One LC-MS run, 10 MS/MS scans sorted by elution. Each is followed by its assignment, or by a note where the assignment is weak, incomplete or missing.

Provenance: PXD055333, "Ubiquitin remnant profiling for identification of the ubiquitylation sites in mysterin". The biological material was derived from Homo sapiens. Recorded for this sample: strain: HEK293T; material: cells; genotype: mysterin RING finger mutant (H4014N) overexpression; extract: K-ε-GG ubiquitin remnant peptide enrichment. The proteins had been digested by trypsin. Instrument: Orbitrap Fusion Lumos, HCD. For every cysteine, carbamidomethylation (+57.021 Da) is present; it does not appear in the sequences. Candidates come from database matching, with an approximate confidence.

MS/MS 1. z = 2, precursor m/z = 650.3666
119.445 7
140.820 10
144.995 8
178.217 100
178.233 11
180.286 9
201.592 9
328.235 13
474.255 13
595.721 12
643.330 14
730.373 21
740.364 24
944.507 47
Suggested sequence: K(+114.04)ITIGQAPTEK (prob. 90%)
Error: -0.6 ppm; Observed mass: 1298.719 Da
Peaks accounted for:
- a2, 328.24
- y4, 474.26
- y7, 730.37
- y9, 944.51

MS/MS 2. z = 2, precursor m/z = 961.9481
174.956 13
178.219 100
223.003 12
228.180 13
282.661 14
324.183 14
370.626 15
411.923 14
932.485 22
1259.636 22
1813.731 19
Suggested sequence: IMCCVAQQASEK(+114.04)IDR (prob. 60%)
Observed mass: 1921.882 Da
Peaks accounted for:
- y7, 932.49
- y10, 1259.64

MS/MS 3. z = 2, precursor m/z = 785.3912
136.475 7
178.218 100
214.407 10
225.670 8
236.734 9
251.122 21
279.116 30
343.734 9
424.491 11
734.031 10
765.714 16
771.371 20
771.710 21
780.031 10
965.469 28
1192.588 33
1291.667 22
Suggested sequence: MFVGGLSWDTSK(+114.04)K (prob. 80%) or MFVGGLSWDTSKK(+114.04) (prob. 10%)
The doubt is over which residue is modified.
Observed mass: 1568.768 Da
Peaks accounted for for the first candidate:
- a2, 251.12
- b2, 279.12
- y7, 965.47
- y10, 1192.59
- y11, 1291.67

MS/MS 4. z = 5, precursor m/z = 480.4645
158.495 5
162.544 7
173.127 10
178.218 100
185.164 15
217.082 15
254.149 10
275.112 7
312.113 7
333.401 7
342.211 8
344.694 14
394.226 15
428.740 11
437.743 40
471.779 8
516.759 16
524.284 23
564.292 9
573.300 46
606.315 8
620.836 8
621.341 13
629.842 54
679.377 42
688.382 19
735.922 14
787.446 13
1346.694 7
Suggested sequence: EGLK(+114.04)VTDAIVLLDREQGGKDK (prob. 90%)
Error: -0.1 ppm; Observed mass: 2397.286 Da
Peaks accounted for:
- y9++, 516.76
- b4-H2O, 524.28
- y10-H2O++, 564.29
- y10++, 573.30
- y11-H2O++, 620.84
- y11++, 629.84
- y12++, 679.38
- y13++, 735.92

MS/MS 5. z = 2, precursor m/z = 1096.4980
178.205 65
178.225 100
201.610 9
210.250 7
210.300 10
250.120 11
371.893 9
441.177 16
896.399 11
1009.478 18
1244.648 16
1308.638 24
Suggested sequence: NYYEQWGK(+114.04)LTDCVVM(+15.99)R (prob. 90%)
Error: -0.6 ppm; Observed mass: 2190.981 Da
Peaks accounted for:
- a2, 250.12
- b3, 441.18
- y7, 896.40
- y8, 1009.48
- y10-CH4SO, 1244.65
- y10, 1308.64

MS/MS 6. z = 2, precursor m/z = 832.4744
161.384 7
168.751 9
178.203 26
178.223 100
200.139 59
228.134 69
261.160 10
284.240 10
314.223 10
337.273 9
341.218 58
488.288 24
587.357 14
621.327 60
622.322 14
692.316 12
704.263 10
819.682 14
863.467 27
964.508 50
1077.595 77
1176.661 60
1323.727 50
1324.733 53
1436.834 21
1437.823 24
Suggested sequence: NILFVITK(+114.04)PDVYK (prob. 99%)
Error: -0.1 ppm; Observed mass: 1662.934 Da
Peaks accounted for:
- a2, 200.14
- b2, 228.13
- int. LF, 261.16
- b3, 341.22
- b4, 488.29
- b5, 587.36
- y5, 621.33
- y6, 863.47
- y7, 964.51
- y8, 1077.60
- y9, 1176.66
- y10, 1323.73
- y10 iso1, 1324.73
- y11, 1436.83

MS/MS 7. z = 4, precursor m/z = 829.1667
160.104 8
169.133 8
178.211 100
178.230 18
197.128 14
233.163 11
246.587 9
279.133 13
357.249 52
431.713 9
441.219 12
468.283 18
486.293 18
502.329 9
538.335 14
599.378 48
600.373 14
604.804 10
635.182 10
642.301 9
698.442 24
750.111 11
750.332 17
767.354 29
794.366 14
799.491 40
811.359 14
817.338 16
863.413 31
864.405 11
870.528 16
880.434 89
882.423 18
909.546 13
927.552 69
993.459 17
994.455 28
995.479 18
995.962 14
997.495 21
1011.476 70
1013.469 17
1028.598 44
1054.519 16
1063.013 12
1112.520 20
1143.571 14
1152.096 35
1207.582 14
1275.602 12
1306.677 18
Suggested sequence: QAMHEGLLMPVVK(+114.04)SEGGEDYTGATVIEPLK (prob. 90%)
Error: +0.2 ppm; Observed mass: 3312.638 Da
Peaks accounted for:
- int. PV-CO, 169.13
- int. PV, 197.13
- y3, 357.25
- b8-H2O++, 431.71
- y4-H2O, 468.28
- y4, 486.29
- int. PVVK(+114.04), 538.34
- y5, 599.38
- y6, 698.44
- b7-NH3, 750.33
- b7, 767.35
- y7, 799.49
- b8-NH3, 863.41
- y8, 870.53
- b8, 880.43
- y9-H2O, 909.55
- y9, 927.55
- b9-H2O, 993.46
- b9-NH3, 994.46
- b18-H2O++, 995.48
- b18-NH3++, 995.96
- b9, 1011.48
- y10, 1028.60
- y21-NH3++, 1143.57
- y21++, 1152.10
- b11, 1207.58
- b12, 1306.68

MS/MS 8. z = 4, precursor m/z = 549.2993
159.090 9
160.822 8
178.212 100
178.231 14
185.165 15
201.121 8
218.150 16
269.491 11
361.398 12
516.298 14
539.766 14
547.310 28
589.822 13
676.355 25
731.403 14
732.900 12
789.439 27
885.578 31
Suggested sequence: LKDLFNVDAFK(+114.04)LESLEAK (prob. 85%)
Error: -0.0 ppm; Observed mass: 2193.168 Da
Peaks accounted for:
- y2-NH3, 201.12
- y2, 218.15
- y8++, 516.30
- y5, 547.31
- y9++, 589.82
- y6, 676.36
- b6, 731.40
- y7, 789.44

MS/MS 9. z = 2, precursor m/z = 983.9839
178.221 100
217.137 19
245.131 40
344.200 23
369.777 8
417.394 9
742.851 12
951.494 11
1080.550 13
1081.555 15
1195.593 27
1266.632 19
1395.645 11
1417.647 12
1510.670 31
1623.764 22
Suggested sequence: MLVLDEADEMLNK(+114.04)GFK (prob. 95%)
Error: -0.4 ppm; Observed mass: 1965.953 Da
Peaks accounted for:
- a2, 217.14
- b2, 245.13
- b3, 344.20
- y7, 951.49
- y8, 1080.55
- y8 iso1, 1081.56
- y9, 1195.59
- y10, 1266.63
- y11, 1395.65
- y12, 1510.67
- y13, 1623.76

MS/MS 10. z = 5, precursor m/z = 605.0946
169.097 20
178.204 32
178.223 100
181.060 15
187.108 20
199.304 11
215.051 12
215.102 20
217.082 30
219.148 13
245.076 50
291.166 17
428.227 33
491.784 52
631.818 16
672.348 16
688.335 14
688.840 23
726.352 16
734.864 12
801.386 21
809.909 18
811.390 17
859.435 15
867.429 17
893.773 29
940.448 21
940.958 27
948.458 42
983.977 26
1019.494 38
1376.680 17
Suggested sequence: VDEFVTHNLSFDEINK(+114.04)AFELMHSGK (prob. 90%)
Error: +0.9 ppm; Observed mass: 3020.437 Da
Peaks accounted for:
- a2, 187.11
- b2, 215.10
- y3, 291.17
- y4, 428.23
- y6, 672.35
- y11++, 688.34
- y11++ iso1, 688.84
- y7, 801.39
- y20+++, 811.39
- y15++, 940.45
- y15++ iso1, 940.96
- y8, 948.46
- y16++, 983.98
- y9, 1019.49